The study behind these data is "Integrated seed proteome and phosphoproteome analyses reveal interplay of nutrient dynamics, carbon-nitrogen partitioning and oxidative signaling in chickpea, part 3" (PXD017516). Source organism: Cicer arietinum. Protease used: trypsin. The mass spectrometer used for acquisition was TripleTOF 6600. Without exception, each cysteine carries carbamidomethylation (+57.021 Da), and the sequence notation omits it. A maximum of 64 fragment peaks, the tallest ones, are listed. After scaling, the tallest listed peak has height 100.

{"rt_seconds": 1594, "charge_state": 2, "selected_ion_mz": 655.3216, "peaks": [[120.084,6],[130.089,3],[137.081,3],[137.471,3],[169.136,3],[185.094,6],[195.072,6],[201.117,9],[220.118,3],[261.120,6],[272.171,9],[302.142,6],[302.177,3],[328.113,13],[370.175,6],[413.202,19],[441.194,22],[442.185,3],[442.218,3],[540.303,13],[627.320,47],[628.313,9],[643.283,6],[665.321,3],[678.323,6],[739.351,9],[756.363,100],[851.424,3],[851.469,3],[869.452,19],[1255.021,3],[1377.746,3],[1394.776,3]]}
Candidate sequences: {"[-17.0265]-QTDLIESGPNPR": 0.90}
PTMs: cyclisation to pyroglutamate on the N-terminus
Elemental formula: C55H88N16O21
Mass error: -1.8 ppm
Share of listed intensity explained: 67%
Cleavages seen: 5 of 11
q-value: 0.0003
Observed mass: 1308.629 Da
Peak assignments: y2 +PR (272.171), y6 (627.320), y7 +E (756.363), y8 +I (869.452), b3 +[-17.0265]-QTD (328.113), b4 +L (441.194), y7-NH3^2 (370.175), a2 (185.094), a4 (413.202)